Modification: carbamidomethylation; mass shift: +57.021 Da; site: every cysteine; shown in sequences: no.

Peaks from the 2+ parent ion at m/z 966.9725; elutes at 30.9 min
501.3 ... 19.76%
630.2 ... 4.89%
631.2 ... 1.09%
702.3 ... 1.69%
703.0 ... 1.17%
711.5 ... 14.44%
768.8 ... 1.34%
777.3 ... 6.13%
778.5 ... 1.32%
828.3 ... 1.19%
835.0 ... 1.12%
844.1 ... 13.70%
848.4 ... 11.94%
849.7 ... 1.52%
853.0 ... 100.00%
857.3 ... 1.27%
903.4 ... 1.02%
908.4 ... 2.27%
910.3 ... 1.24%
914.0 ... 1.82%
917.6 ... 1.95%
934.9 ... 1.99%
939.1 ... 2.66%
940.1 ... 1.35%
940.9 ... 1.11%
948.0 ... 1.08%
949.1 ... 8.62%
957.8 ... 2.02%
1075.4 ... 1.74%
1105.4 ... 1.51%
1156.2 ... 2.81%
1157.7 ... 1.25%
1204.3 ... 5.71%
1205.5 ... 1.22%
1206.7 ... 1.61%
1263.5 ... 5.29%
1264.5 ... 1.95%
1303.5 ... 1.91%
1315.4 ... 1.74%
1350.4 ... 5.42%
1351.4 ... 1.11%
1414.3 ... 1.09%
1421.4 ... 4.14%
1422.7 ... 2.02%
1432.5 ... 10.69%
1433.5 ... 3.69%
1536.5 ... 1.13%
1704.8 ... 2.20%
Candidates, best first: {"VEPADASGTEKAFEPATGR": "confident, 99%"}
Modifications: none
Error: +4.1 ppm
Matched intensity: 81%
Bond coverage: 8 of 18
Protein's organism: Homo sapiens
Precursor neutral mass: 1931.930 Da
Order not shown by the fragments: V1-E2, P3-D5, G8-K11, P15-R19
Ion assignments:
* 501.3 = y5+
* 630.2 = y6+
* 631.2 = y6+ 13C
* 711.5 = y14++
* 777.3 = y7+
* 778.5 = y7+ 13C
* 844.1 = y17-H2O++
* 848.4 = y8+
* 853.0 = y17++
* 908.4 = y18-H2O++
* 939.1 = b10-H2O+
* 940.1 = b10-H2O+ 13C
* 957.8 = p-H2O++
* 1263.5 = y12+
* 1264.5 = y12+ 13C
* 1350.4 = y13+
* 1351.4 = y13+ 13C
* 1421.4 = y14+
* 1432.5 = b14+
* 1433.5 = b14+ 13C
* 1704.8 = y17+

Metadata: The sample material stems from Homo sapiens. Recorded for this sample: material: cultured cells; health: colorectal cancer; mixed cell lines: SW480 (non-metastatic) and SW620 (metastatic). Proteins were digested with trypsin. Mass spectrometer used: LTQ Orbitrap Velos. Fragments were measured at unit resolution, so match them within 0.5 m/z.